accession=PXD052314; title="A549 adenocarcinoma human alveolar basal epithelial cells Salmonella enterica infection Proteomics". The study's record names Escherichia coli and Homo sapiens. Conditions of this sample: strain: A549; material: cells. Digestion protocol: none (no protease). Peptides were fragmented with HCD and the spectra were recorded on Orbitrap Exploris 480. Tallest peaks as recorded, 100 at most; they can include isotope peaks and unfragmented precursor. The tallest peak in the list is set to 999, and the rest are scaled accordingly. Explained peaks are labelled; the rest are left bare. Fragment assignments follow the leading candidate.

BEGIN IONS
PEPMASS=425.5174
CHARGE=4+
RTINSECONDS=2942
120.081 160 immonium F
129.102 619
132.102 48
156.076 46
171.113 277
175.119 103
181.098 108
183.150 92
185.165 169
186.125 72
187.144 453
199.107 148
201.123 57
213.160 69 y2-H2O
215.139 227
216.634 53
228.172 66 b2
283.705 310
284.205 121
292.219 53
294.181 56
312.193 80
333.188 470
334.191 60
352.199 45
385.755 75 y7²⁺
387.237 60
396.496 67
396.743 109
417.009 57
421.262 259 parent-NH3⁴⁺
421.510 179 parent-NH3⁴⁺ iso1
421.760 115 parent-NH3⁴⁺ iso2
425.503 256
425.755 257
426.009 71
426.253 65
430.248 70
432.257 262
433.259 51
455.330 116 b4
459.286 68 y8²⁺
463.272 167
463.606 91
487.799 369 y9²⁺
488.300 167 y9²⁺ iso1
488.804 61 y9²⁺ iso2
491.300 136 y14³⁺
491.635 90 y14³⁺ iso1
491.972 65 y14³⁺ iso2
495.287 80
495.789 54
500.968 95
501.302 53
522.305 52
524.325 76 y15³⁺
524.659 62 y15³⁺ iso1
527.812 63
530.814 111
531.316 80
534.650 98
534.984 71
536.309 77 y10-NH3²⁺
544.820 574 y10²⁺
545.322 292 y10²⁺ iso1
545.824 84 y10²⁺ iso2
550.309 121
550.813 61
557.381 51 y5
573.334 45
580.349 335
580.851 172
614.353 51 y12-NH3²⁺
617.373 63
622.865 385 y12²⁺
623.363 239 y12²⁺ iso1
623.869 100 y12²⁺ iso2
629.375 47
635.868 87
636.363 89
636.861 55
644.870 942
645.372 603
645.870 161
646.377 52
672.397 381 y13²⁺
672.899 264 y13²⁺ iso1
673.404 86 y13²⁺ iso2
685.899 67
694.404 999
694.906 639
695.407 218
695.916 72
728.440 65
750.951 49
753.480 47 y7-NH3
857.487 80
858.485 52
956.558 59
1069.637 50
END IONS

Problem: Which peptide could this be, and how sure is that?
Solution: KVKVGVNGFGRIGRLV (prob. 0.99)
Looks chimeric with: PTLVEVSRSLGKVGTR/4 at m/z 425.50, with 175.119: y1 | 199.107: b2 | 312.193: b3 | 333.188: y3 | 432.257: y4 | 617.373: y6